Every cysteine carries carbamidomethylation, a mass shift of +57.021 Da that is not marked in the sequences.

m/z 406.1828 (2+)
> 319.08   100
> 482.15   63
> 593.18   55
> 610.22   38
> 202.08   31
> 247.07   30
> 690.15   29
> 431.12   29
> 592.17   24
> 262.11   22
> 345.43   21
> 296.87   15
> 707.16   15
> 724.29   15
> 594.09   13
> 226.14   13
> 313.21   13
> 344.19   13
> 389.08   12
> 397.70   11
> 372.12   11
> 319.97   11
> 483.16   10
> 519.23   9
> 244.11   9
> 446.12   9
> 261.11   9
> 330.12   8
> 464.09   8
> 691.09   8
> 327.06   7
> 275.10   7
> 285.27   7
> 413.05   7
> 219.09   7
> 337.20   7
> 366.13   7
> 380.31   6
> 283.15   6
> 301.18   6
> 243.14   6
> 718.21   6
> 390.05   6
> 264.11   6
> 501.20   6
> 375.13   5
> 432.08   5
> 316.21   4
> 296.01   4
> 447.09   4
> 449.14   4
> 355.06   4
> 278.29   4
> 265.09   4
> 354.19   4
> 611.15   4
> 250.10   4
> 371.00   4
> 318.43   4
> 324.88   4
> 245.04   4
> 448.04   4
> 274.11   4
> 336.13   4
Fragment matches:
y2 262.11
y3 319.08
y4 482.15
y5 610.22
y6 724.29
b2 202.08
b3 330.12
y2-H2O 244.11
y3-H2O 301.18
y5-NH3 593.18
y4 iso1 483.16
y5-NH3 iso1 594.09
y5 iso1 611.15
Peptide matches:
  SNQYGDK | confident
PTMs: none
Chemical formula: C33H50N10O14
Theoretical neutral mass: 810.3508 Da
Share of listed intensity explained: 45%
Bond coverage: 5 of 6
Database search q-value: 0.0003
Protein's organism: Bacillus subtilis
Precursor neutral mass: 810.351 Da
Residues the ladder does not order: D6-K7

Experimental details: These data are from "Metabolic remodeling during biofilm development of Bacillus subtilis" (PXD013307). Organism of origin: Bacillus subtilis subsp. subtilis NCIB 3610 = ATCC 6051 = DSM 10. Sample details: strain: NCIB 3610; material: pellicle biofilm cells; time: 28 h. The protease here was trypsin. Fragmentation = HCD. Fragment tolerance: 0.5 m/z.